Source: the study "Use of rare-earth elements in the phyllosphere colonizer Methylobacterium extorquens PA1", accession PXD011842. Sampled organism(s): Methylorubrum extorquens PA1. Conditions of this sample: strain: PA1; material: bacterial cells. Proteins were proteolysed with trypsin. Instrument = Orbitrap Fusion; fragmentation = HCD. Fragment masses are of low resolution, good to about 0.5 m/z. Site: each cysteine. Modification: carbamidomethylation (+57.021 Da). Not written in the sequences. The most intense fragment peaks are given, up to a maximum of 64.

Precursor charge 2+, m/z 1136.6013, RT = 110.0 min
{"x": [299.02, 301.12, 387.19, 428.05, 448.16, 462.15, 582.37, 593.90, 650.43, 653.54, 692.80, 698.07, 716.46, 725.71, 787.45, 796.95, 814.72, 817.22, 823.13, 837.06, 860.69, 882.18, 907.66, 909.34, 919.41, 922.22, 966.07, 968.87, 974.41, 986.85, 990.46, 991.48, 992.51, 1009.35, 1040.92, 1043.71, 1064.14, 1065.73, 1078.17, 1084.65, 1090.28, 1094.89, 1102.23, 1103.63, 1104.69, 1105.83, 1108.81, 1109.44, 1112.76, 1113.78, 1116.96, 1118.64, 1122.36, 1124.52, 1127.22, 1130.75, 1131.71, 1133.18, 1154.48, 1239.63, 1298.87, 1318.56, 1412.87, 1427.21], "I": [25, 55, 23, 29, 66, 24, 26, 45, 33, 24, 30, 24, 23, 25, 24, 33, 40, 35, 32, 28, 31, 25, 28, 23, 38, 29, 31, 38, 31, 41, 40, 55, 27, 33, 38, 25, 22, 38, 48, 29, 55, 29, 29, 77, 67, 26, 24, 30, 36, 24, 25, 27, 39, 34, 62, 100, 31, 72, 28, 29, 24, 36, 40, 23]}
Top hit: [Carbamyl]-TVGFVANQPLVLAGVLDSDASR
Match probability: 0.35
Not ruled out: anything else (0.65)
Fragment ions:
m/z 301.12: b3+
m/z 448.16: y4+ or b4+
m/z 650.43: y6+
m/z 698.07: y14-H2O++
m/z 919.41: y9+
m/z 986.85: y19++
m/z 990.46: y10+
m/z 1103.63: y11+
m/z 1104.69: y11+ M+1
m/z 1127.22: precursor-H2O++
m/z 1412.87: y14+